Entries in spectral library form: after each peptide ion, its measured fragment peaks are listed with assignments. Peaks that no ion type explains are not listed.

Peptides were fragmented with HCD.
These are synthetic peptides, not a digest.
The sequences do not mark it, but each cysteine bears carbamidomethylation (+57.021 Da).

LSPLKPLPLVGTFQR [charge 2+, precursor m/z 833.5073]
mz:120.081 int:40 [Imm-F]
mz:175.119 int:54 [y1]
mz:183.150 int:49 [int. PL-CO]
mz:211.144 int:64 [int. PL]
mz:280.167 int:57 [b3-H2O]
mz:298.177 int:52 [b3]
mz:339.239 int:349 [int. PLK]
mz:383.266 int:86 [a4]
mz:411.263 int:119 [b4]
mz:521.344 int:33 [b5-H2O]
mz:539.357 int:81 [b5]
mz:608.320 int:36 [y5]
mz:628.382 int:111 [y11++]
mz:636.402 int:37 [b6]
mz:733.450 int:509 [y13++]
mz:749.492 int:40 [b7]
mz:776.963 int:78 [y14++]
mz:917.521 int:111 [y8]
mz:1127.658 int:1000 [y10]
mz:1255.737 int:41 [y11]
P(correct): 0.99

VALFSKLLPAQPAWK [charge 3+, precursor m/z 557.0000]
mz:120.081 int:20 [Imm-F]
mz:129.102 int:27 [y1-H2O]
mz:143.118 int:285 [a2]
mz:147.113 int:21 [y1]
mz:169.098 int:17 [int. PA]
mz:171.113 int:472 [b2]
mz:185.129 int:13 [int. AL]
mz:216.134 int:29 [int. SK]
mz:233.165 int:32 [int. LF-CO]
mz:251.145 int:37 [y4++]
mz:261.160 int:24 [int. LF]
mz:284.197 int:137 [b3]
mz:297.156 int:48 [int. PAQ]
mz:333.192 int:29 [y2]
mz:363.203 int:19 [int. FSK]
mz:380.242 int:41 [b7++]
mz:390.706 int:16 [y7-NH3++]
mz:399.219 int:669 [y7++]
mz:403.271 int:28 [a4]
mz:431.266 int:30 [b4]
mz:436.784 int:47 [b8++]
mz:442.303 int:33 [int. SKLL]
mz:455.761 int:32 [y8++]
mz:476.289 int:34 [int. LFSK]
mz:485.313 int:17 [b9++]
mz:500.299 int:120 [y13+++]
mz:501.283 int:320 [y4]
mz:576.352 int:37 [y10++]
mz:584.858 int:13 [b11++]
mz:585.359 int:13 [b11++ M+1]
mz:612.316 int:27 [y5-NH3]
mz:619.867 int:198 [y11++]
mz:629.341 int:53 [y5]
mz:646.393 int:41 [b6]
mz:651.322 int:14 [int. PAQPAW]
mz:693.401 int:511 [y12++]
mz:700.379 int:77 [y6]
mz:749.944 int:1000 [y13++]
mz:759.477 int:260 [b7]
mz:785.463 int:375 [y14++]
mz:797.432 int:683 [y7]
mz:872.562 int:194 [b8]
mz:910.518 int:61 [y8]
mz:1023.603 int:35 [y9]
mz:1040.650 int:16 [b10]
P(correct): 0.99

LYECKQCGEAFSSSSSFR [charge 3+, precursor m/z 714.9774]
mz:120.081 int:550 [Imm-F]
mz:133.043 int:141 [Imm-C(cam)]
mz:136.075 int:914 [Imm-Y]
mz:158.093 int:63 [y1-NH3]
mz:175.119 int:242 [y1]
mz:187.071 int:96 [int. GE]
mz:249.159 int:978 [a2]
mz:258.109 int:79 [int. GEA]
mz:272.071 int:79 [int. EC-H2O]
mz:277.154 int:325 [b2]
mz:289.095 int:66 [int. QC]
mz:289.133 int:148 [int. CK]
mz:290.080 int:89 [int. EC]
mz:293.113 int:125 [int. YE]
mz:409.216 int:70 [y3]
mz:453.143 int:75 [int. YEC]
mz:496.246 int:185 [y4]
mz:546.230 int:64 [int. ECKQ]
mz:583.280 int:298 [y5]
mz:670.314 int:628 [y6]
mz:740.330 int:62 [y7-NH3]
mz:757.347 int:1000 [y7]
mz:789.354 int:65 [y14++]
mz:822.372 int:84 [b6]
mz:869.364 int:75 [y15++]
mz:886.399 int:67 [y8-H2O]
mz:904.414 int:545 [y8]
mz:925.380 int:106 [y16-NH3++]
mz:933.885 int:64 [y16++]
mz:975.448 int:429 [y9]
mz:1015.417 int:74 [y17++]
mz:1104.488 int:86 [y10]
mz:1161.507 int:189 [y11]
mz:1321.547 int:115 [y12]
mz:1322.557 int:125 [y12 M+1]
mz:1449.617 int:120 [y13]
P(correct): 0.99

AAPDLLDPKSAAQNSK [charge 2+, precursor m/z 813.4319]
mz:129.102 int:135 [y1-H2O]
mz:143.081 int:27 [b2]
mz:147.113 int:42 [y1]
mz:213.087 int:129 [int. PD]
mz:234.145 int:44 [y2]
mz:326.171 int:134 [int. PDL]
mz:348.189 int:58 [y3]
mz:397.208 int:35 [int. APDL]
mz:439.257 int:59 [int. PDLL]
mz:440.252 int:54 [a5]
mz:465.753 int:44 [y9++]
mz:468.246 int:115 [b5]
mz:476.246 int:32 [y4]
mz:547.285 int:41 [y5]
mz:553.334 int:26 [a6]
mz:554.283 int:370 [int. PDLLD]
mz:581.330 int:113 [b6]
mz:583.322 int:33 [int. PKSAAQ]
mz:618.320 int:32 [y6]
mz:636.352 int:85 [y12++]
mz:636.853 int:97 [y12++ M+1]
mz:696.358 int:194 [b7]
mz:705.355 int:83 [y7]
mz:733.386 int:41 [y14-H2O++]
mz:733.882 int:70 [y14-NH3++]
mz:742.392 int:1000 [y14++]
mz:777.907 int:87 [y15++]
mz:804.415 int:92 [p-H2O++]
mz:912.494 int:35 [y9-H2O]
mz:913.478 int:61 [y9-NH3]
mz:930.501 int:791 [y9]
mz:1008.531 int:31 [b10]
mz:1045.529 int:203 [y10]
mz:1158.614 int:108 [y11]
mz:1278.663 int:34 [b13]
mz:1386.724 int:27 [y13]
mz:1392.712 int:32 [b14]
mz:1483.766 int:30 [y14]
P(correct): 0.99